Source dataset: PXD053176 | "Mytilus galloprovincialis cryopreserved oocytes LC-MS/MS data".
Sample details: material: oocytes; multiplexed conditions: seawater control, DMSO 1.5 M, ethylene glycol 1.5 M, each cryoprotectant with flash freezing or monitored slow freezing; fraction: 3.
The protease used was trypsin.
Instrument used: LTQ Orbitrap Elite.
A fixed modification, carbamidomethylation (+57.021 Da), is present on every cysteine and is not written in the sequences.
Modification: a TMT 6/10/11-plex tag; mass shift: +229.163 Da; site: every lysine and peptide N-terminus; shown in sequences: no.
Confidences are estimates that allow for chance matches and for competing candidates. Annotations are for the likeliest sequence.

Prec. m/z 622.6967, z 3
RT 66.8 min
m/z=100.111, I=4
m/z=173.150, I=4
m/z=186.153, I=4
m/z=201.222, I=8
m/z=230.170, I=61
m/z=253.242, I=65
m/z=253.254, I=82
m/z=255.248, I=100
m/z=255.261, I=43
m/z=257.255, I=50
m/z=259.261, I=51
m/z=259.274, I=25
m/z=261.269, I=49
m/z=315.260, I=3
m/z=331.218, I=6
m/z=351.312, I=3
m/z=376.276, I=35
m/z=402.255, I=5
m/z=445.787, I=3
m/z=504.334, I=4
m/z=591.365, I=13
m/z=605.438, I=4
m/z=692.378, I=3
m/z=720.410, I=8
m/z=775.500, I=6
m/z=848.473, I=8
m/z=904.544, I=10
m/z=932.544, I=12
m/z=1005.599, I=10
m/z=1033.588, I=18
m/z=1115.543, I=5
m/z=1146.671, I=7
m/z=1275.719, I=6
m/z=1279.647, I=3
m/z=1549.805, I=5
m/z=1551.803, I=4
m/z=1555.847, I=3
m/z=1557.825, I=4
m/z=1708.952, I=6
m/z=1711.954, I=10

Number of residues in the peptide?
Its length is 10 residues.

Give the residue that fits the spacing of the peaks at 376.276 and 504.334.
Peak-to-peak difference 128.058; matches glutamine (Q), residue mass 128.059.

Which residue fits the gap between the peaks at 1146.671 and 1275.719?
The gap comes to 129.048. The residue that fits is glutamate (E), residue mass 129.043.

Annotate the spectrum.
ion	m/z
cleaved tag	230.17
y1+	376.28
b5+	1033.59
y3+	591.37
b4+	932.54
a5+	1005.60
a4+	904.54
y4+	720.41
b6+	1146.67
a3+	775.50
b7+	1275.72
b3++	402.26
y2+	504.33
y9+	1279.65

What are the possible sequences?
#1 KSEETLESQK (prob. 99%)